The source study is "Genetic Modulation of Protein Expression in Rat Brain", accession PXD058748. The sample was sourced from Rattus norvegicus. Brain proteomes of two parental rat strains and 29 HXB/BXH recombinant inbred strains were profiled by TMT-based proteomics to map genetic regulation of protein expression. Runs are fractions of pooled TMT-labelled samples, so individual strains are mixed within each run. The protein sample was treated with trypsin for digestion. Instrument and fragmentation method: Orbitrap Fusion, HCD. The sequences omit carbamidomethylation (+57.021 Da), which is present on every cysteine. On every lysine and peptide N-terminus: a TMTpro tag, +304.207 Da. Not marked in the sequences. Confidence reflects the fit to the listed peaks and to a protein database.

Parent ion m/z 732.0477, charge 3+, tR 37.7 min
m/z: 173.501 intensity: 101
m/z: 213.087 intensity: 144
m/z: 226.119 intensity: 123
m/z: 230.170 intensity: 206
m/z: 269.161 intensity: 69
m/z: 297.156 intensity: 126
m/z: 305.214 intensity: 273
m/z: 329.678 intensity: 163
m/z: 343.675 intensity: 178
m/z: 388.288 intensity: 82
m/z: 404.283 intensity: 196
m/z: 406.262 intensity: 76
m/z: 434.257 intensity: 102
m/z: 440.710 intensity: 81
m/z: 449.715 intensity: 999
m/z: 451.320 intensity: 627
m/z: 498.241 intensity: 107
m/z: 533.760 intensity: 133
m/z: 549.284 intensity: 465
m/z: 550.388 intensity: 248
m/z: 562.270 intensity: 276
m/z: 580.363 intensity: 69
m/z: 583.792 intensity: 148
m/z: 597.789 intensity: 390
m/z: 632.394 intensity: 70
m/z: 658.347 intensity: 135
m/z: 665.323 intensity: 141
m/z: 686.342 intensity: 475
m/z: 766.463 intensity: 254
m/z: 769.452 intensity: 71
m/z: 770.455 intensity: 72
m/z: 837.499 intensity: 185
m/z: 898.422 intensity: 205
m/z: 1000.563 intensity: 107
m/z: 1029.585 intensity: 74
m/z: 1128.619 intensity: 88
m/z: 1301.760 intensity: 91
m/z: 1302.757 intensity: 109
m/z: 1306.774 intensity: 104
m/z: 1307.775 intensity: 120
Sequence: EDHPDPAGAYASEVK (confident)
PTMs: only the fixed ones
Elemental formula: C84[13C]14H150N20[15N]4O32
Calculated mass: 2193.1199 Da
Measured neutral mass: 2193.121 Da
Assigned peaks:
* 449.715 = b5²⁺
* 451.320 = y1
* 686.342 = b3
* 549.284 = b2
* 597.789 = b9²⁺
* 562.270 = b8²⁺
* 305.214 = tag ion
* 766.463 = y4
* 550.388 = y2
* 898.422 = b5
* 837.499 = y5
* 343.675 = b3²⁺
* 213.087 = int. PD
* 658.347 = a3
* 533.760 = b7²⁺
* 297.156 = int. PAGA
* 226.119 = int. PAG
* 498.241 = b6²⁺
* 1000.563 = y6
* 434.257 = b1
* 1128.619 = y8
* 440.710 = b5-H2O²⁺
* 406.262 = a1